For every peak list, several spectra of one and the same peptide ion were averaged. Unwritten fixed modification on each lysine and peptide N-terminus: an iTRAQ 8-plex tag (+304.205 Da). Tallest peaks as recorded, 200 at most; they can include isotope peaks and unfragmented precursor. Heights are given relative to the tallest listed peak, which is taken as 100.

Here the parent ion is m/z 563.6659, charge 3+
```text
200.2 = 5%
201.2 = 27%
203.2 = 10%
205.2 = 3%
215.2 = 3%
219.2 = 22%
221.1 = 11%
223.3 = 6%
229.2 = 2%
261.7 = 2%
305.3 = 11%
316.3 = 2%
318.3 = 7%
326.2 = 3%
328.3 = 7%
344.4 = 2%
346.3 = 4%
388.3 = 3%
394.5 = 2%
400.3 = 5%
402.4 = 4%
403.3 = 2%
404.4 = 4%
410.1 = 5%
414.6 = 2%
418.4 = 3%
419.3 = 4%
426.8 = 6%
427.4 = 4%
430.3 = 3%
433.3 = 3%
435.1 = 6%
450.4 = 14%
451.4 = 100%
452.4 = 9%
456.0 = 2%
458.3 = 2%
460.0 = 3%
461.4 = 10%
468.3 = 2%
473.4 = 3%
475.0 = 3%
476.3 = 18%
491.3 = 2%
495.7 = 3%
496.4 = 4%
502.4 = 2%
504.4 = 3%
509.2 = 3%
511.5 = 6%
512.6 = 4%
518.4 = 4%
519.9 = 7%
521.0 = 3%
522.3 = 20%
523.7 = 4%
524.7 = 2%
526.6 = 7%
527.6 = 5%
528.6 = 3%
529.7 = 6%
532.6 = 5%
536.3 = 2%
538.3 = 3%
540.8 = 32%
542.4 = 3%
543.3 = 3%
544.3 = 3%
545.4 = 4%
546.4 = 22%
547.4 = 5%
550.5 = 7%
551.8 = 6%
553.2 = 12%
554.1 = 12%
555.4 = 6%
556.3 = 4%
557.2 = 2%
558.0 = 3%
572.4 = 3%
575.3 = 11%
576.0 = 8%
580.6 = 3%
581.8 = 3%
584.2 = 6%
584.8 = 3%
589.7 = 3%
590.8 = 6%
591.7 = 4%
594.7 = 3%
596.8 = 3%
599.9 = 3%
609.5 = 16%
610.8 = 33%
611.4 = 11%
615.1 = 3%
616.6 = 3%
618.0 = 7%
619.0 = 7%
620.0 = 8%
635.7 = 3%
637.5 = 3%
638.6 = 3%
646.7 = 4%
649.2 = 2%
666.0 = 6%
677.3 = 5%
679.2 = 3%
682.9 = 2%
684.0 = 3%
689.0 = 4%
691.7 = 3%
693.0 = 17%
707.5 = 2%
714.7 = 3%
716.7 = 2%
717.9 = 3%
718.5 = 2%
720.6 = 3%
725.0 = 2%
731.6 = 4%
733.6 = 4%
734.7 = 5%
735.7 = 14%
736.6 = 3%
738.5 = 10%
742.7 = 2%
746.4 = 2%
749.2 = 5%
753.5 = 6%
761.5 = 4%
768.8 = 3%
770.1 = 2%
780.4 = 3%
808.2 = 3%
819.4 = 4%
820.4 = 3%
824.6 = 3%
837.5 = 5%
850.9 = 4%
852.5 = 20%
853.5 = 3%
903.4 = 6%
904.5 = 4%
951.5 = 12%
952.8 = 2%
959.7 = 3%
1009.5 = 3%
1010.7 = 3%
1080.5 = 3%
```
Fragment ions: 305.3 y3²⁺, 404.4 b1, 451.4 y1, 452.4 y1 isotope, 476.3 b5²⁺, 522.3 y2, 540.8 b6²⁺, 575.3 b7-H2O²⁺, 609.5 y3, 610.8 b8-H2O²⁺, 738.5 y4, 753.5 b3, 837.5 y5, 852.5 b4, 853.5 b4 isotope, 951.5 b5
Sequence: VWYVVESAK
Posterior probability: 99%
Molecular formula: C66[13C]14H125N17[15N]2O20
Monoisotopic mass: 1687.9759 Da
Bonds covered: 7 of 8
From protein: Nitrate reductase [NADH] 2 (NIA2, P11035)
Residues whose order the peaks leave open: W2-Y3

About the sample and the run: The biological source of the sample is Arabidopsis thaliana. The technique used to fragment the peptides was CID. Fragment masses are of low resolution, good to about 0.5 m/z.